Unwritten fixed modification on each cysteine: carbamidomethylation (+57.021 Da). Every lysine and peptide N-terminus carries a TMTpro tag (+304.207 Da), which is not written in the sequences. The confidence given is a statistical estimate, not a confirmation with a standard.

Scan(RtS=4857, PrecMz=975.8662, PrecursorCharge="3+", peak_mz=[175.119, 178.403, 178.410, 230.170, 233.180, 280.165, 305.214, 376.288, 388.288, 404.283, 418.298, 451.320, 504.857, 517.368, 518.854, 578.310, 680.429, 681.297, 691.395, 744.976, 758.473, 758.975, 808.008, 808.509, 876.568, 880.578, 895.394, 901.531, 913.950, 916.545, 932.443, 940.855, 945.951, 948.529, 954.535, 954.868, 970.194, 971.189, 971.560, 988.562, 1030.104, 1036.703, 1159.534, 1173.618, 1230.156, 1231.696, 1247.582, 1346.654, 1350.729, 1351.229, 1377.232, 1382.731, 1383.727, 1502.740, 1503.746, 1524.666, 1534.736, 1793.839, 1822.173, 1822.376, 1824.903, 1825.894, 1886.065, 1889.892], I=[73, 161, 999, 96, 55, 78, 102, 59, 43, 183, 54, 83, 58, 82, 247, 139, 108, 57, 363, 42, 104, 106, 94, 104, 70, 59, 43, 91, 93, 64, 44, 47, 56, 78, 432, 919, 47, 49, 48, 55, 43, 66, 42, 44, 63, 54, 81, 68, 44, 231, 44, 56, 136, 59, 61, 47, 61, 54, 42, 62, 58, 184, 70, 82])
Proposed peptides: {"VLSKPPEGVVSEVEM[Oxidation]LSSQER picked at isotope +1": "40%", "VLSKPPEGVVSEVEM[Oxidation]LSSQ[Deamidated]ER": "20%"}
The 1 Da shift has two readings: isotope or deamidation.
Neutral mass: 2924.577 Da (M+1 peak)
Assignments for the first candidate: b4++ at 518.854 | y17-CH4SO M+1 at 1825.894 | b1 at 404.283 | b7++ at 680.429 | b9++ M+1 at 758.975 | b10++ M+1 at 808.509 | b9++ at 758.473 | tag ion at 305.214 | b10++ at 808.008 | b2 at 517.368 | y1 at 175.119 | b4 at 1036.703 | a1 at 376.288 | y17-CH4SO at 1824.903 | b14++ at 1030.104

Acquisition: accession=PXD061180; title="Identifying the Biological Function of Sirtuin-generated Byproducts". The sample derives from Homo sapiens. HCT116 NP-40 lysates treated 30 min with 1 mM metabolite or water, heated 48-58 °C, soluble fraction pooled, SP3 trypsin/LysC digestion, TMTpro labelling, basic RP fractionation (12 fractions), nanoLC-MS/MS on Orbitrap Fusion Lumos, HCD MS2. Sample details: strain: HCT116; material: cell lysate; extract: soluble fraction after 48-58 °C heat gradient; multiplexed treatments: water control, O-acetyl-ADP-ribose, ADP-ribose, nicotinamide, NAD, AMP (1 mM each). Proteolysis: trypsin. Peptides were fragmented with HCD and the spectra were recorded on Orbitrap Fusion Lumos.